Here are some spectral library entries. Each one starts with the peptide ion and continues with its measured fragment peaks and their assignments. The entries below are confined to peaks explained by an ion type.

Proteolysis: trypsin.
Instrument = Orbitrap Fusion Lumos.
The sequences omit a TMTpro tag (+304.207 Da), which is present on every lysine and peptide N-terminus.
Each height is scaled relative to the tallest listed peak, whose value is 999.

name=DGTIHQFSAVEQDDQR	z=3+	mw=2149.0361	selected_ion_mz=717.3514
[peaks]
110.071   565 <H immonium>
175.119   79 <y1>
248.139   44 <internal QF-CO>
266.124   113 <internal HQ>
276.134   30 <internal QF>
285.167   25 <y2-H2O>
286.150   29 <y2-NH3>
303.177   875 <y2>
363.167   17 <internal QFS>
414.729   482 <b5(2+)>
418.205   119 <y3>
420.241   112 <b1>
478.759   588 <b6(2+)>
550.315   94 <a3>
552.290   82 <b7(2+)>
560.299   69 <b3-H2O>
578.309   590 <b3>
586.804   128 <b8-H2O(2+)>
595.809   54 <b8(2+)>
622.322   85 <b9-H2O(2+)>
661.288   160 <y5>
663.398   193 <a4>
673.383   114 <b4-H2O>
691.393   999 <b4>
711.681   72 <precursor-NH3(3+)>
772.319   40 <y6-H2O>
790.332   198 <y6>
800.457   60 <a5>
828.453   165 <b5>
889.400   186 <y7>
915.928   29 <b14-NH3(2+)>
960.436   163 <y8>
1047.468   413 <y9>
1176.527   34 <y10-H2O>
1177.521   39 <y10-H2O M+1>
1194.537   434 <y10>
1305.579   95 <y11-NH3>
1322.589   127 <y11>
1323.597   155 <y11 M+1>
1459.655   27 <y12>
1460.664   34 <y12 M+1>
END
Match probability: 99%

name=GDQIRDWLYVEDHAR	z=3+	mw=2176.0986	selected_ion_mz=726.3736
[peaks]
110.071   125 <H immonium>
175.118   285 <y1>
366.187   108 <y3-NH3>
383.214   999 <y3>
437.754   82 <b5(2+)>
477.261   172 <b2>
495.268   129 <b6(2+)>
498.240   98 <y4>
579.310   51 <b7-H2O(2+)>
605.318   116 <b3>
627.283   66 <y5>
636.336   46 <b8-NH3(2+)>
644.852   80 <b8(2+)>
720.366   96 <precursor-H2O(3+)>
720.698   162 <precursor-NH3(3+)>
775.919   80 <b10(2+)>
840.438   106 <b11(2+)>
841.930   44 <y13-H2O(2+)>
842.413   104 <y13-NH3(2+)>
850.927   391 <y13(2+)>
889.419   169 <y7>
897.953   416 <b12(2+)>
908.450   46 <y14(2+)>
972.503   129 <b6-NH3>
1002.493   147 <y8>
1188.572   175 <y9>
1303.606   101 <y10>
END
Match probability: 99%

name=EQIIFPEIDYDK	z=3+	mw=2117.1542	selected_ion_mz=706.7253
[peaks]
120.081   191 <F immonium>
136.075   57 <Y immonium>
199.107   115 <internal PE-CO>
217.133   33 <internal FP-CO>
227.102   381 <internal PE>
229.118   16 <internal ID>
245.128   42 <internal FP>
305.214   48 <cleaved tag>
340.186   82 <internal PEI>
374.170   85 <internal FPE>
434.257   145 <b1>
451.320   359 <y1>
455.213   211 <internal PEID>
487.253   14 <internal IFPE>
534.321   47 <a2>
562.315   625 <b2>
566.346   433 <y2>
592.311   60 <y7(2+)>
592.812   70 <y7(2+) M+1>
647.404   150 <a3>
665.846   16 <y8(2+)>
666.346   23 <y8(2+) M+1>
675.399   999 <b3>
729.410   289 <y3>
733.303   18 <internal PEIDYD>
760.487   52 <a4>
788.483   755 <b4>
826.423   21 <y4-H2O>
844.436   349 <y4>
907.555   65 <a5>
935.552   295 <b5>
957.521   130 <y5>
1068.551   21 <y6-H2O>
1086.561   44 <y6>
1161.648   39 <b7>
1183.616   125 <y7>
1330.677   18 <y8>
END
Match probability: 99%

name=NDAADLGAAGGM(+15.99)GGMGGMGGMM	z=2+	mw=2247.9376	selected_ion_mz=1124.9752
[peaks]
246.090   192 <internal GGM>
262.085   47 <internal GGM(+15.99)>
281.098   99 <y2>
303.112   52 <internal GGMG>
377.130   65 <y4-H2O>
419.257   119 <b1>
526.182   55 <y5>
534.283   395 <b2>
577.323   49 <a3>
605.320   268 <b3>
640.222   73 <y7>
676.357   268 <b4>
791.383   999 <b5>
904.467   489 <b6>
961.487   439 <b7>
1004.530   111 <a8>
1014.516   53 <b8-H2O>
1015.501   37 <b8-NH3>
1032.525   626 <b8>
1085.559   45 <b9-H2O>
1103.563   471 <b9>
1160.583   138 <b10>
1217.612   151 <b11>
1478.671   34 <b14>
END
Match probability: 98%

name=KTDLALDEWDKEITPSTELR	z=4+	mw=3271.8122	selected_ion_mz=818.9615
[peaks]
175.118   294 <y1>
288.202   424 <y2>
305.215   114 <cleaved tag>
369.262   94 <b1(2+)>
415.183   59 <internal PSTE>
417.244   83 <y3>
477.298   999 <b3(2+)>
533.841   211 <b4(2+)>
569.361   295 <b5(2+)>
625.900   242 <b6(2+)>
683.413   397 <b7(2+)>
685.352   74 <y6-NH3>
702.375   835 <y6>
739.427   619 <y10(2+)>
739.931   752 <y10(2+) M+1>
747.939   289 <b8(2+)>
786.445   286 <b12(3+)>
803.424   439 <y7>
916.509   254 <y8>
954.502   163 <y13(2+)>
1160.618   95 <y17(2+)>
END
Match probability: 99%